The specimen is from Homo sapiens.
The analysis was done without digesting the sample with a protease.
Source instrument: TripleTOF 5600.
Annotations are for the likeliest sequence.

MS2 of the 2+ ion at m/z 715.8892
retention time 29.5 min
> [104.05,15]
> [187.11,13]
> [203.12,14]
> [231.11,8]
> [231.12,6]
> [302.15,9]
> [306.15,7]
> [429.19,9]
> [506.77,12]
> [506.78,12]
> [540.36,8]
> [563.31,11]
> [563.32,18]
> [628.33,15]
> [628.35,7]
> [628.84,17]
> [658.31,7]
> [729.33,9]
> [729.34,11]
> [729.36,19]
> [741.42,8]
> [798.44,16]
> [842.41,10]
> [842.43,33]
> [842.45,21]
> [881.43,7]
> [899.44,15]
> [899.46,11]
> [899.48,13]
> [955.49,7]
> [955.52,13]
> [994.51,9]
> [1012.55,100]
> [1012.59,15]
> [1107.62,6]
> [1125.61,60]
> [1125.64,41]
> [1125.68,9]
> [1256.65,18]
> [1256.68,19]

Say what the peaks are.
306.15 [y3], 658.31 [b7], 729.34 [b8], 842.43 [b9], 955.52 [b10], 1012.55 [b11], 506.77 [b11^2], 1125.64 [b12], 563.32 [b12^2], 1256.65 [b13], 628.84 [b13^2], 1107.62 [b12-H2O], 187.11 [a2], 104.05 [imm M]

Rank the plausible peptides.
DVGSNKGAIIGLMVG
Match confidence: confident, 99%

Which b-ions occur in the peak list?
b7, b8, b9, b10, b11, b12 and b13.

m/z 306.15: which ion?
The peak at m/z 306.15 comes from y3, that is, the last 3 residues (MVG), charge 1+.

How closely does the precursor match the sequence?
The calculated value is m/z 715.8872, and the resulting error is +2.8 ppm.

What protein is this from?
Amyloid-beta precursor protein (APP, P05067), residues 694 to 708.